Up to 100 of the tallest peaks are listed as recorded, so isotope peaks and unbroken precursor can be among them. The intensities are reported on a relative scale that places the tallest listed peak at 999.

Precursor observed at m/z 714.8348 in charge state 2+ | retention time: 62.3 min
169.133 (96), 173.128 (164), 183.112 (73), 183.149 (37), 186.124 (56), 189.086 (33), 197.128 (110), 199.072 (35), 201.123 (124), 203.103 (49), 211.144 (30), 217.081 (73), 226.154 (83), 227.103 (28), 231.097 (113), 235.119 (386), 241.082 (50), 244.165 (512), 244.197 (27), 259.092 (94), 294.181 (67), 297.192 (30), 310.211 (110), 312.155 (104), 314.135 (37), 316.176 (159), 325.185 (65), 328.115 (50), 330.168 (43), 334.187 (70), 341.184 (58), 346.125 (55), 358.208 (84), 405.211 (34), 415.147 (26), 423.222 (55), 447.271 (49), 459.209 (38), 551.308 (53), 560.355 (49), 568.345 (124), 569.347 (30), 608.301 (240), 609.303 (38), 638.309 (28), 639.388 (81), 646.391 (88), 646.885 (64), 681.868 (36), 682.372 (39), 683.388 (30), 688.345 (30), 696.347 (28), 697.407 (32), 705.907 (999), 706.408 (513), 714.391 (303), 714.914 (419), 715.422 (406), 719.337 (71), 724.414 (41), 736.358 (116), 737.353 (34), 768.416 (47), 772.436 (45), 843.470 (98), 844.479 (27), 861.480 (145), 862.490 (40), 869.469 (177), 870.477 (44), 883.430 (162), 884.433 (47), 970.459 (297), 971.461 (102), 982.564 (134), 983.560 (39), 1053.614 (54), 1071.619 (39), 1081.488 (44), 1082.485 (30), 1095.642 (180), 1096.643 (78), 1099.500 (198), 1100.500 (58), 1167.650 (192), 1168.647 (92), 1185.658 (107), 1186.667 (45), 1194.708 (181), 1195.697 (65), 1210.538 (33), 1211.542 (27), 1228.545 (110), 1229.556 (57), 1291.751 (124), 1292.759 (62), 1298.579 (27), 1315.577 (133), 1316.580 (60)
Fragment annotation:
ion	m/z
a2	173.128
b2-H2O	183.112
b2	201.123
y2	294.181
b3-H2O	312.155
int(SEE-H2O)	328.115
b3	330.168
int(SEE)	346.125
y3-H2O	405.211
y3	423.222
b4	459.209
y5	608.301
y5 13C	609.303
y6-NH3	719.337
y6	736.358
y7	883.430
y7 13C	884.433
y8	970.459
y8 13C	971.461
y9-H2O	1081.488
y9-H2O 13C	1082.485
y9	1099.500
y9 13C	1100.500
y10-H2O	1210.538
y10-H2O 13C	1211.542
y10	1228.545
y10 13C	1229.556
y11	1315.577
y11 13C	1316.580
Best hit: LSEESFQGQEFK (99%)
Formula: C63H93N15O23; Calculated mass: 1427.6569 Da; Precursor mass error: -1.3 ppm; Explained intensity: 25%; Backbone bonds with an ion: 9 of 11; Protein match: Methionine synthase (Mtr, G3HWD4); Residues: 33-44; Neutral mass: 1427.655 Da

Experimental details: Derived from Cricetulus griseus. Sample conditions: strain: CHO-K1 (monoclonal antibody producing); material: cells; medium: SFM-II; treatment: 37 °C (no shift). The protease here was trypsin. MS2 spectra: HCD, acquired on Orbitrap Eclipse.